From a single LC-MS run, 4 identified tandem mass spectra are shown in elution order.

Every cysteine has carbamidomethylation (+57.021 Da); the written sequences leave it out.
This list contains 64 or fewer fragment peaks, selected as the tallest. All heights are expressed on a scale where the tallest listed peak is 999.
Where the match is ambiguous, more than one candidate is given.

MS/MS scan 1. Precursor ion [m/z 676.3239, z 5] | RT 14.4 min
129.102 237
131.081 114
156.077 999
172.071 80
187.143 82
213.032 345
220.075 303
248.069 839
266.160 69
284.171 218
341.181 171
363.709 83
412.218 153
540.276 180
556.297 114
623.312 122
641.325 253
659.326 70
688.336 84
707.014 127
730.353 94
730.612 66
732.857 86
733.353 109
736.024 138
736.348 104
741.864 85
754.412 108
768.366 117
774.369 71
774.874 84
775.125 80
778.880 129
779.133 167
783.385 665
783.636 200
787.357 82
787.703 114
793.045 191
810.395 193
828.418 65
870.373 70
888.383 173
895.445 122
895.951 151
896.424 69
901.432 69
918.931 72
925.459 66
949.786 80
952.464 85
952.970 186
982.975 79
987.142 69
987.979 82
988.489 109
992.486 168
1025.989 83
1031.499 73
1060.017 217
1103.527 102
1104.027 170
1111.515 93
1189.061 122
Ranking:
* SCPDKAQTIGNSGSANGIHQQDKAQKQEDKH [0.90]
Explained intensity: 59%; Organism: Homo sapiens
Marked peaks: 156.077 -> y1, 172.071 -> internal-GN, 220.075 -> a2, 248.069 -> b2, 266.160 -> y2-18, 284.171 -> y2, 341.181 -> internal-PDK, 412.218 -> internal-PDKA, 540.276 -> internal-PDKAQ, 556.297 -> y9^2+, 641.325 -> internal-PDKAQT, 707.014 -> y19^3+, 732.857 -> y12-18^2+, 733.353 -> y12-17^2+, 736.024 -> y20^3+, 741.864 -> y12^2+, 793.045 -> y22^3+, 810.395 -> y13^2+, 870.373 -> b8-18, 888.383 -> b8, 895.445 -> y15^2+, 895.951 -> y15^2+ iso1, 952.464 -> y16^2+, 952.970 -> y16^2+ iso1, 987.979 -> y17^2+, 988.489 -> y17^2+ iso1, 1031.499 -> y18^2+, 1060.017 -> y19^2+, 1103.527 -> y20^2+, 1104.027 -> y20^2+ iso1, 1189.061 -> y22^2+

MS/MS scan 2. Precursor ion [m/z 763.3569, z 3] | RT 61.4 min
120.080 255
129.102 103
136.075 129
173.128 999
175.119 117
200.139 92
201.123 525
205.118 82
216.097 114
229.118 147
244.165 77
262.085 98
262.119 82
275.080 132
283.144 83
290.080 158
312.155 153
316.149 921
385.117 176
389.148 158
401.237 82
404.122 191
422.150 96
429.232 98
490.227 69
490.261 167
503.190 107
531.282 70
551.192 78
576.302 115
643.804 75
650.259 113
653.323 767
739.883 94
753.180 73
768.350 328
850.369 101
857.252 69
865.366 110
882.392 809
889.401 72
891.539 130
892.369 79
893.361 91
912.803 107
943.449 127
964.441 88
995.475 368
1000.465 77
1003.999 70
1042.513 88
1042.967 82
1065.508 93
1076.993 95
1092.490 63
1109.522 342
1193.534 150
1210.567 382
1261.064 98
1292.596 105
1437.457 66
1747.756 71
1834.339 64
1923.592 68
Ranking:
* SLDLFNCEVTNLNDYRESV [0.99]
Explained intensity: 73%; Organism: Homo sapiens
Marked peaks: 120.080 -> F immonium, 136.075 -> Y immonium, 173.128 -> a2, 201.123 -> b2, 205.118 -> y2, 216.097 -> internal-TN, 229.118 -> internal-LD, 262.085 -> internal-CE-28, 262.119 -> internal-FN, 275.080 -> internal-NC, 290.080 -> internal-CE, 316.149 -> b3, 389.148 -> internal-CEV, 401.237 -> a4, 404.122 -> internal-NCE, 422.150 -> internal-FNC, 429.232 -> b4, 490.227 -> internal-DLFN, 490.261 -> y4, 503.190 -> internal-NCEV, 551.192 -> internal-FNCE, 576.302 -> b5, 653.323 -> y5, 768.350 -> y6, 850.369 -> b7, 865.366 -> y7-17, 882.392 -> y7, 995.475 -> y8, 1092.490 -> y9-17, 1109.522 -> y9, 1193.534 -> y10-17, 1210.567 -> y10

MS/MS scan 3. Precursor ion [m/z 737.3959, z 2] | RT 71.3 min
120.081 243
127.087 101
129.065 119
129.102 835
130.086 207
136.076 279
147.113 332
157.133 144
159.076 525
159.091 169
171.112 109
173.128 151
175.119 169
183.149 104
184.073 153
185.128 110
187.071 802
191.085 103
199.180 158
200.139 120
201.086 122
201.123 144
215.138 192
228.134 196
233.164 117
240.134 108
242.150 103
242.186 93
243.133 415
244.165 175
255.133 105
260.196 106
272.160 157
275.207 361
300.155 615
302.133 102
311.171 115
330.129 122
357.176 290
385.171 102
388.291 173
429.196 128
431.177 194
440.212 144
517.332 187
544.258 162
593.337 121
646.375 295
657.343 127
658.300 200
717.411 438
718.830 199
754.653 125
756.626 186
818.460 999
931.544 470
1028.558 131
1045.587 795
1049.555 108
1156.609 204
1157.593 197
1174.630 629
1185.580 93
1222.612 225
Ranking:
* DALENLTAEELKK [0.99]
Explained intensity: 70%; Organism: Homo sapiens
Marked peaks: 129.102 -> y1-18, 130.086 -> y1-17, 147.113 -> y1, 157.133 -> internal-AL-28, 159.076 -> a2, 185.128 -> internal-AL, 187.071 -> b2, 200.139 -> internal-NL-28, 201.086 -> internal-AE, 215.138 -> internal-LT, 228.134 -> internal-NL, 242.186 -> internal-LK, 243.133 -> internal-LE, 272.160 -> a3, 275.207 -> y2, 300.155 -> b3, 302.133 -> internal-TAE, 330.129 -> internal-AEE, 357.176 -> internal-LEN, 388.291 -> y3, 429.196 -> b4, 431.177 -> internal-TAEE, 517.332 -> y4, 646.375 -> y5, 717.411 -> y6, 818.460 -> y7, 931.544 -> y8, 1028.558 -> y9-17, 1045.587 -> y9, 1156.609 -> y10-18, 1157.593 -> y10-17, 1174.630 -> y10

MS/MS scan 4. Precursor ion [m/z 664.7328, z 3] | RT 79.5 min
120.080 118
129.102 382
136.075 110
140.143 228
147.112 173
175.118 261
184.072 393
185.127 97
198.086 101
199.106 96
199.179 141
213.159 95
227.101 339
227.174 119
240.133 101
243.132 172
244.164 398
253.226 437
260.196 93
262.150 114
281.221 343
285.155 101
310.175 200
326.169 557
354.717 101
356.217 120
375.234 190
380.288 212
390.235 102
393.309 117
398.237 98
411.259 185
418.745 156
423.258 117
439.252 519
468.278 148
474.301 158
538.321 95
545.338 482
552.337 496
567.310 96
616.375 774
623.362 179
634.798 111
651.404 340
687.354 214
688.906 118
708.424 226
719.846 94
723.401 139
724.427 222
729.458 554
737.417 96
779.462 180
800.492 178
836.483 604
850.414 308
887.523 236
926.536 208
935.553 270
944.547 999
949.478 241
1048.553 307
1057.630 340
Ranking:
* PEVIIVGAGVLGSALAAVLSR [0.99]
Explained intensity: 57%; Organism: Homo sapiens
Marked peaks: 175.118 -> y1, 185.127 -> internal-AL, 199.106 -> a2, 199.179 -> internal-II-28, 213.159 -> internal-VI, 227.101 -> b2, 227.174 -> internal-II, 262.150 -> y2, 285.155 -> internal-VGAG, 326.169 -> b3, 375.234 -> y3, 411.259 -> a4, 439.252 -> b4, 474.301 -> y4, 545.338 -> y5, 552.337 -> b5, 616.375 -> y6, 651.404 -> b6, 708.424 -> b7, 729.458 -> y7, 779.462 -> b8, 800.492 -> y8, 836.483 -> b9, 887.523 -> y9, 926.536 -> y10-18, 935.553 -> b10, 944.547 -> y10, 1057.630 -> y11

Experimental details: In terms of species, the sample is from Homo sapiens. The technique used to fragment the peptides was HCD.